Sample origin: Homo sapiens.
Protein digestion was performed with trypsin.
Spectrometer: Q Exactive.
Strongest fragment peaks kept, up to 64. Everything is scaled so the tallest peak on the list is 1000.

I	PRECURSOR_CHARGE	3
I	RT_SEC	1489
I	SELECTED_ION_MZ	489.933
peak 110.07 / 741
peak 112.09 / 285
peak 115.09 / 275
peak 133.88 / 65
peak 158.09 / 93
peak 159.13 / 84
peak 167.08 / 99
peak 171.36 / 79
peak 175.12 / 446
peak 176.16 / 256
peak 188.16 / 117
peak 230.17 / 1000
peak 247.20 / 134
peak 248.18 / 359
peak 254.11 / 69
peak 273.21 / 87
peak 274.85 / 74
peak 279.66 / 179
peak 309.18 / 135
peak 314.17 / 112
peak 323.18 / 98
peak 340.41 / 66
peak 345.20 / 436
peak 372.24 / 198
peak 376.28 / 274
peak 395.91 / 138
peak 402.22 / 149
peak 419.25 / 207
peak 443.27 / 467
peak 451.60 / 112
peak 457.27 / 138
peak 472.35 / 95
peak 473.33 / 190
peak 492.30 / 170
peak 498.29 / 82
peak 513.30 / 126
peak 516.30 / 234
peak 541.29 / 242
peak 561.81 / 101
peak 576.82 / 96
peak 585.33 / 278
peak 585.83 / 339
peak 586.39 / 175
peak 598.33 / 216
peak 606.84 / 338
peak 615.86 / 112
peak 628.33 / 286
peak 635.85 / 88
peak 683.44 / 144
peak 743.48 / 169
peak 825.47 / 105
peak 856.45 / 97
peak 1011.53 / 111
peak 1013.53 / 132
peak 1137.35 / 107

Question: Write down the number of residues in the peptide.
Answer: Peptide length = 8 residues.

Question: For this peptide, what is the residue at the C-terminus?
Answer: Residue: arginine (R).

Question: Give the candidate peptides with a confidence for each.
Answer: [+229.1629]-DGRS[+79.9663]PNK[+229.1629]R (prob. 99%)

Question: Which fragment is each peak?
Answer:
ion	m/z
whole tag	230.17
y1	175.12
b1	345.20
Imm-R-NH3	112.09
b3-NH3	541.29
y4++	372.24
b3++	279.66
y4	743.48
b2	402.22
prec-H3PO4+++	457.27
b4-H3PO4++	314.17
y1-NH3	158.09